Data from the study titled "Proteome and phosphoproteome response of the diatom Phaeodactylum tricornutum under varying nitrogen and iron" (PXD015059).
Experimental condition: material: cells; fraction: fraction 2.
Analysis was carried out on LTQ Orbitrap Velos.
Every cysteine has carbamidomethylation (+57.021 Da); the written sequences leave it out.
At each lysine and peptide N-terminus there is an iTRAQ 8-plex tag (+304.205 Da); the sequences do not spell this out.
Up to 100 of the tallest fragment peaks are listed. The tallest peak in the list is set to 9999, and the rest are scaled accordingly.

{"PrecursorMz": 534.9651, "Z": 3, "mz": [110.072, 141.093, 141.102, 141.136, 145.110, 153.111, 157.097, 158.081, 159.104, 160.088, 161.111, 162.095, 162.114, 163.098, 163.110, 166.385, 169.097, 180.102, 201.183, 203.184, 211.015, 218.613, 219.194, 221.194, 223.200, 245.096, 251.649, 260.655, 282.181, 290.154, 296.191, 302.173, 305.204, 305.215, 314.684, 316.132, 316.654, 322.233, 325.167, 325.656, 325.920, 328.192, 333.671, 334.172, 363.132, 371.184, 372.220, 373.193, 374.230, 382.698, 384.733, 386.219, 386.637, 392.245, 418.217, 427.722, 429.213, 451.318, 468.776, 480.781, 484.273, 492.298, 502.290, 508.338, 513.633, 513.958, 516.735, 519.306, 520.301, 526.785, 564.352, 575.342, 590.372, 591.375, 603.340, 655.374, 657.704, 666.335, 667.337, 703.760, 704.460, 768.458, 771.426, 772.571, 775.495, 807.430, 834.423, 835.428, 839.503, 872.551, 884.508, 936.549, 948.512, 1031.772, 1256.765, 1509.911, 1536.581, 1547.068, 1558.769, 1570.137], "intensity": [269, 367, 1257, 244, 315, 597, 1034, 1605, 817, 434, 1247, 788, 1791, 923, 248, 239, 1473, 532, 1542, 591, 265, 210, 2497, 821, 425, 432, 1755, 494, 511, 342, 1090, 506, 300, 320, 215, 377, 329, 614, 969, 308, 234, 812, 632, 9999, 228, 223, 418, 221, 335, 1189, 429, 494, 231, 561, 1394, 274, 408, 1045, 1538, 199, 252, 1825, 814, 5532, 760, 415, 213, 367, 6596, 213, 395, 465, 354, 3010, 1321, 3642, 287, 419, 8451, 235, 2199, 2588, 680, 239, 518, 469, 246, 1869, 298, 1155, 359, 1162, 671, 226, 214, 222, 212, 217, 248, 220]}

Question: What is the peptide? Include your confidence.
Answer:
* SQM(ox)PALM(ox)GK (0.99)

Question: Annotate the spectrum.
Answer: 451.318 y1; 508.338 y2; 655.374 y3; 328.192 y3(2+); 768.458 y4; 384.733 y4(2+); 839.503 y5; 936.549 y6; 468.776 y6(2+); 392.245 b1; 520.301 b2; 667.337 b3; 835.428 b5; 948.512 b6; 591.375 y3-64; 296.191 y3-64(2+); 704.460 y4-64; 775.495 y5-64; 872.551 y6-64; 502.290 b2-18; 603.340 b3-64; 771.426 b5-64; 884.508 b6-64; 807.430 a5; 513.633 parent-64(3+); 282.181 int PAL; 316.132 int M(ox)PA; 429.213 int M(ox)PAL; 305.215 whole tag; 513.958 parent-64(3+) M+1

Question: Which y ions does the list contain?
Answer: y1, y2, y3, y4, y5 and y6.

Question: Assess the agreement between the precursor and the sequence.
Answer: With a calculated m/z of 534.9650, the error comes to +0.3 ppm.

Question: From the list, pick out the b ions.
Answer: b1, b2, b3, b5 and b6.